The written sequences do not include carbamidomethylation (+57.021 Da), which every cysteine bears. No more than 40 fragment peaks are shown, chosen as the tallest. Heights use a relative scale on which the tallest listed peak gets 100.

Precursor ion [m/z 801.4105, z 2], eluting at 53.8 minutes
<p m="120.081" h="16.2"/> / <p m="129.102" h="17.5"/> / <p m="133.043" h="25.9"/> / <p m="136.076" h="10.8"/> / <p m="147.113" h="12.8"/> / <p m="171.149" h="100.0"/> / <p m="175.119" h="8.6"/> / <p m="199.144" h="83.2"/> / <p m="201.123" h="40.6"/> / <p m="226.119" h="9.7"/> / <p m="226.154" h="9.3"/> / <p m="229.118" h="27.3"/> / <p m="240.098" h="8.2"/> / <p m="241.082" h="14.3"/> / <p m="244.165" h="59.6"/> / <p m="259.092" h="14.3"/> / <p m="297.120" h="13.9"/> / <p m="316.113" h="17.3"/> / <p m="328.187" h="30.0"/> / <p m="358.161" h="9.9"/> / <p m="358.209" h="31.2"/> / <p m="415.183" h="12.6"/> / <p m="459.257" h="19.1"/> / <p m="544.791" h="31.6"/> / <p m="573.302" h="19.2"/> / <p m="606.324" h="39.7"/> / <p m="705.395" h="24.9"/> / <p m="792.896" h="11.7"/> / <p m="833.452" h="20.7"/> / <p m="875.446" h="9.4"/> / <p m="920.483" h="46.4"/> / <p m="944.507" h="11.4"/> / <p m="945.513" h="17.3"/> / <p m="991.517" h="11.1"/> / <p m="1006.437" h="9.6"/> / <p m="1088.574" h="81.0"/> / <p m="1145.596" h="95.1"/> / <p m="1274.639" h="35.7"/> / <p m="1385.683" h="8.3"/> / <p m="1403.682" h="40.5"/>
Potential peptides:
1. VVEEGPASQVFSQPK: almost certain
Chemical formula: C71H112N18O24 | Share of listed intensity explained: 86% | Bonds covered: 12 of 14 | Precursor neutral mass: 1600.806 Da
Assignments:
| m/z | ion |
|---|---|
| 120.081 | imm F |
| 129.102 | y1-H2O |
| 147.113 | y1 |
| 171.149 | a2 |
| 199.144 | b2 |
| 201.123 | VE-CO internal |
| 226.119 | QP internal |
| 226.154 | y2-H2O |
| 229.118 | VE internal |
| 241.082 | EE-H2O internal |
| 244.165 | y2 |
| 259.092 | EE internal |
| 316.113 | EEG internal |
| 328.187 | b3 |
| 358.161 | VEE internal |
| 415.183 | VEEG internal |
| 459.257 | y4 |
| 544.791 | y10^2 |
| 573.302 | y11^2 |
| 606.324 | y5 |
| 705.395 | y6 |
| 792.896 | prec-NH3^2 |
| 833.452 | y7 |
| 920.483 | y8 |
| 991.517 | y9 |
| 1088.574 | y10 |
| 1145.596 | y11 |
| 1274.639 | y12 |
| 1403.682 | y13 |

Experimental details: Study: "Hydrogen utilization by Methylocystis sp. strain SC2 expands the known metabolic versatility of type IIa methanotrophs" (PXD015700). Species sampled: Methylocystis hydrogenophila. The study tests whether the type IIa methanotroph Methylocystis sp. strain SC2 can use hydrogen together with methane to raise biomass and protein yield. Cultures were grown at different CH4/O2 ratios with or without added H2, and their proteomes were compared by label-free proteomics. Experimental condition: strain: SC2; material: cells. The peptides result from digestion with trypsin. Source instrument: Q Exactive.